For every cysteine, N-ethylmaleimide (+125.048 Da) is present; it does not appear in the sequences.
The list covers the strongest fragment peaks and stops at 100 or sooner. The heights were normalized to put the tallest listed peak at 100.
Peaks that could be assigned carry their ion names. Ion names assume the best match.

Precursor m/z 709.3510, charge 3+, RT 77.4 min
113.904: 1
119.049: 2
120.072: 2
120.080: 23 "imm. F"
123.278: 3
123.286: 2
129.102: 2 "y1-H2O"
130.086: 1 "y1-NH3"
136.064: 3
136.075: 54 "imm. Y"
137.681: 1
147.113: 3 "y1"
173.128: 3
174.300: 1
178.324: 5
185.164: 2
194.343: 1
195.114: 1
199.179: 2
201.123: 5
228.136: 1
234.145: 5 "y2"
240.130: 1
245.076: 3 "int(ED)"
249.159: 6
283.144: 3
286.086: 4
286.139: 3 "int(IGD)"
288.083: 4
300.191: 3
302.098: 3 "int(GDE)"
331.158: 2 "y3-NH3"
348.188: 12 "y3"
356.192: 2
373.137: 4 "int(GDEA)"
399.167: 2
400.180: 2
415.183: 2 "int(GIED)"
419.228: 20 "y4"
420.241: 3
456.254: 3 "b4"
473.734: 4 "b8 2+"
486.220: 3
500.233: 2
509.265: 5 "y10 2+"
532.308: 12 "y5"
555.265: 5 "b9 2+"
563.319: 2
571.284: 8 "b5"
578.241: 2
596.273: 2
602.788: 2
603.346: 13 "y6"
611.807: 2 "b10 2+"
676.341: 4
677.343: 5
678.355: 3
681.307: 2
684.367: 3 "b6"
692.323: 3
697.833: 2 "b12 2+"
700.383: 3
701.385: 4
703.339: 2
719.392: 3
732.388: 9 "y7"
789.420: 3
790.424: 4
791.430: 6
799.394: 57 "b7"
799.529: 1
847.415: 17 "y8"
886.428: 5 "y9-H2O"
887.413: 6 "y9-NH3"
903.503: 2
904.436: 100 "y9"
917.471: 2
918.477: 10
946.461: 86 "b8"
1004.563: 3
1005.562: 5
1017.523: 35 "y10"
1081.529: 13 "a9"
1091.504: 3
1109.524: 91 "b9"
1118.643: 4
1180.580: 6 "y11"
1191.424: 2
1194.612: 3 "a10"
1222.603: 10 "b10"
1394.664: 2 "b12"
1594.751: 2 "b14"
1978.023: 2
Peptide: RGIEDLDFYIGDEALANSK [near certain]
Modified residues: none; Chemical formula: C93H144N24O33; Monoisotopic mass: 2125.0328 Da; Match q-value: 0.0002; Precursor neutral mass: 2125.031 Da; Residues whose order the peaks leave open: R1-E4

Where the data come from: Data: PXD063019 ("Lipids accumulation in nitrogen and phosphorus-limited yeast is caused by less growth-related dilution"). Species in the dataset: Yarrowia lipolytica and Rhodotorula toruloides. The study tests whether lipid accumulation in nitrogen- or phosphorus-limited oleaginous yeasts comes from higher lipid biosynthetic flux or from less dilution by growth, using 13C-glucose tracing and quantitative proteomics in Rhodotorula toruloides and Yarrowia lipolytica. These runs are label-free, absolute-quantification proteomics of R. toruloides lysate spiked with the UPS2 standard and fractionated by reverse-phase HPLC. The sample: strain: IFO0880; material: cells; method: label-free data-dependent acquisition, Orbitrap Fusion Lumos. Proteins were digested with trypsin. Frag. method: HCD.